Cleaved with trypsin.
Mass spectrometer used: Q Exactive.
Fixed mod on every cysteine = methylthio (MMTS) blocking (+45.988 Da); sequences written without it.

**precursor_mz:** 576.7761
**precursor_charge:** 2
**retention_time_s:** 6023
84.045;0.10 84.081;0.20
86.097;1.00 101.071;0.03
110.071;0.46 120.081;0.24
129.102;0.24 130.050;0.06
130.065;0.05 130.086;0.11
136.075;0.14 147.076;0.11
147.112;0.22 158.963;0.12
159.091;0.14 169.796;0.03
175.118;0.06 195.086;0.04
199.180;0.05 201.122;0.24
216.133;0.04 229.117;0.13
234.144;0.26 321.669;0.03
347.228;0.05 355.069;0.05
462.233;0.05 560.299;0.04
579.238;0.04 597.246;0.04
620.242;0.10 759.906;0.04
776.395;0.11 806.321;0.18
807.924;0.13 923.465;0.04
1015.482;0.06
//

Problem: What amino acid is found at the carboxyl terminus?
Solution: The residue is lysine (K).

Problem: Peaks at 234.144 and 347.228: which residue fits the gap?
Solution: The gap equals 113.084 and corresponds to leucine or isoleucine (L/I), which has a residue mass of 113.084.

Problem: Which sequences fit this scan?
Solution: HGDFYWLSK
ID confidence: near certain, 99%
Runners-up: n/a

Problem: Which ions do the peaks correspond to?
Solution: 84.081 immonium K-17, 86.097 immonium L/I, 110.071 immonium H, 120.081 immonium F, 129.102 y_1-18, 130.086 y_1-17, 136.075 immonium Y, 147.112 y_1, 159.091 immonium W, 195.086 b_2, 201.122 LS internal, 216.133 y_2-18, 234.144 y_2, 347.228 y_3, 620.242 b_5, 806.321 b_6, 1015.482 y_8

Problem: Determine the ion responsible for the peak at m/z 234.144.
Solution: m/z 234.144 represents y_2, namely the last 2 residues (SK), charge 1+.

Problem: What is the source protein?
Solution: Transposon Ty2-LR2 Gag-Pol polyprotein (TY2B-LR2, P0C2J5), residues 556 to 564 (not unique: other genes encoding it, 10).